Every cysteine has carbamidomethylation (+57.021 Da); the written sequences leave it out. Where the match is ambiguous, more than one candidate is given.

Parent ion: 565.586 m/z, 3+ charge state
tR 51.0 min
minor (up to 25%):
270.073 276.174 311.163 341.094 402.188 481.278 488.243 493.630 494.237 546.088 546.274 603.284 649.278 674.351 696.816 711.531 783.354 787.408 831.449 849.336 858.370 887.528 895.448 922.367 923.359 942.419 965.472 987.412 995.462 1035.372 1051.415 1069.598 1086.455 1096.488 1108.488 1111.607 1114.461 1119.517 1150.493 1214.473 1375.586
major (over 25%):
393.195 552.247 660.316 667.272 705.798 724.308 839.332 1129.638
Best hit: VANPVVEM(+15.99)DGDEM(+15.99)TR
Reliability: 90%
Elemental formula: C67H111N19O28S2; Calculated mass: 1693.7287 Da; Matched intensity: 24%; Bond coverage: 5 of 14; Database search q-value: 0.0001; Measured neutral mass: 1693.736 Da
Peak labels:
y4	552.247
y5	667.272
y7	839.332
y10	1214.473
y12^2+	705.798
b5	481.278

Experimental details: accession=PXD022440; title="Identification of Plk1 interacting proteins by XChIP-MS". Derived from Xenopus laevis. Sample details: material: chromatin immunoprecipitate from sperm nuclei replicated in egg extract; extract: formaldehyde cross-linked chromatin immunoprecipitation, in-gel tryptic digest. Protein cleavage by trypsin. Recorded on TripleTOF 4600.